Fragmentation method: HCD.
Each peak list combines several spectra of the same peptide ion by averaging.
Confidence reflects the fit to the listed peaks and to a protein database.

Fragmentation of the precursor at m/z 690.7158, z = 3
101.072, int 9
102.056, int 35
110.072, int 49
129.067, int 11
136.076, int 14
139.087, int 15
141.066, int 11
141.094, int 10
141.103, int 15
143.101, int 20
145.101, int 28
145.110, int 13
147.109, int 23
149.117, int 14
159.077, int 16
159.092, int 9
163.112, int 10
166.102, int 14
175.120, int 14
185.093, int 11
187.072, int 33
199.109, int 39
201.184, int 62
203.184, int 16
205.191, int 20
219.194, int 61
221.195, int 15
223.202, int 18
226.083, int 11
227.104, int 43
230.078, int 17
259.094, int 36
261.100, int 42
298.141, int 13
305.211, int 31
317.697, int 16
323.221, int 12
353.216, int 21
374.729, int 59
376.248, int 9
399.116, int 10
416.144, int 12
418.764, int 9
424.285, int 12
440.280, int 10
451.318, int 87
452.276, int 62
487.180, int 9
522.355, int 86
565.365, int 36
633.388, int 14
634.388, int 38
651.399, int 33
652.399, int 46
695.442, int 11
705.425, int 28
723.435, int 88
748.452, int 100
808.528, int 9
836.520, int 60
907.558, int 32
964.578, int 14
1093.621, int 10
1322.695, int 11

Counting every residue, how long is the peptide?
Peptide length = 14 residues.

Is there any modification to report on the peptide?
Yes, this peptide has an iTRAQ 8-plex tag on the N-terminus and an iTRAQ 8-plex tag on K14.

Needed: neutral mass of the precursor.
A neutral mass of 2069.126 Da follows from (m/z − 1.00728) × 3.

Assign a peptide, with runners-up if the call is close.
[iTRAQ8plex]-FLSALAGENDPEAK[iTRAQ8plex] [very high]

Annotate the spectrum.
748.45 -> y(4); 723.44 -> b(4); 451.32 -> y(1); 522.36 -> y(2); 836.52 -> b(5); 374.73 -> y(4)(2+); 652.40 -> b(3); 227.10 -> internal-PE; 199.11 -> internal-PE-CO; 634.39 -> b(3)-H2O; 565.37 -> b(2); 102.06 -> E immonium; 651.40 -> y(3); 187.07 -> internal-GE; 907.56 -> b(6); 305.21 -> tag ion; 705.43 -> b(4)-H2O; 230.08 -> internal-ND; 159.08 -> internal-SA; 964.58 -> b(7); 633.39 -> y(3)-H2O; 298.14 -> internal-PEA; 416.14 -> internal-GEND; 424.29 -> a(1); 129.07 -> internal-AG; 695.44 -> a(4); 1322.70 -> b(10); 141.07 -> internal-SA-H2O; 1093.62 -> b(8); 101.07 -> internal-AG-CO; 808.53 -> a(5)